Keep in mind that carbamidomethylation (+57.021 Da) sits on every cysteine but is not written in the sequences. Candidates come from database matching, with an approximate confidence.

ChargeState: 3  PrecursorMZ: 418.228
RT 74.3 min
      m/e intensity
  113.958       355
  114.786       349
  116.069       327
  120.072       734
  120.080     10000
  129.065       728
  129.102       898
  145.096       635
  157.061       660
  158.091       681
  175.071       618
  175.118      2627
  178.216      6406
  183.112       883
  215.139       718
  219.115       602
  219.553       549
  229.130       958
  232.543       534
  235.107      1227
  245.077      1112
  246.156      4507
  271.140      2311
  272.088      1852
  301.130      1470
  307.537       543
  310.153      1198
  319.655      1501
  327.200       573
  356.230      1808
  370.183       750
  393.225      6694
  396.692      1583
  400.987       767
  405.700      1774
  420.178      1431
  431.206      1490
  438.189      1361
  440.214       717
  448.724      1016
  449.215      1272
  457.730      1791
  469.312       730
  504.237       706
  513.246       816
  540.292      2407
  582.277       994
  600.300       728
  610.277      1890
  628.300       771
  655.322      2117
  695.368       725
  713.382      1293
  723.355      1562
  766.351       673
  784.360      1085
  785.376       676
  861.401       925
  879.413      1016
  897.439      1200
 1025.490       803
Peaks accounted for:
175.118	y1
246.156	y2
393.225	y3
540.292	y4
655.322	y5
784.360	y6
897.439	y7
356.230	b2
469.312	b3
713.382	b5
158.091	y1-NH3
229.130	y2-NH3
319.655	y5-NH3^2+
766.351	y6-H2O
695.368	b5-H2O
219.115	internal FA
245.077	internal ED
600.300	internal K[+114.0429]LED
120.080	Imm-F
Call: LK[+114.0429]LEDFFAR
ID confidence: 99%
Monoisotopic mass: 1251.6612 Da; Bond coverage: 7 of 8; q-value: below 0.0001; From protein: Glucose-6-phosphate 1-dehydrogenase (G6PD, P11413); Location: 96-104

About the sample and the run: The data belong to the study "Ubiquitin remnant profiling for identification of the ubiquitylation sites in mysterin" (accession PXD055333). Taxon: Homo sapiens. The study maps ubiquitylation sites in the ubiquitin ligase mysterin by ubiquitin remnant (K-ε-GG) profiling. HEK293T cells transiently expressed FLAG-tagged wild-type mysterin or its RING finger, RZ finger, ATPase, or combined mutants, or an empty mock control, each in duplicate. Recorded for this sample: strain: HEK293T; material: cells; genotype: mysterin wild type overexpression; extract: K-ε-GG ubiquitin remnant peptide enrichment. Proteins were cut into peptides with trypsin. Recorded with HCD fragmentation (instrument: Orbitrap Fusion Lumos).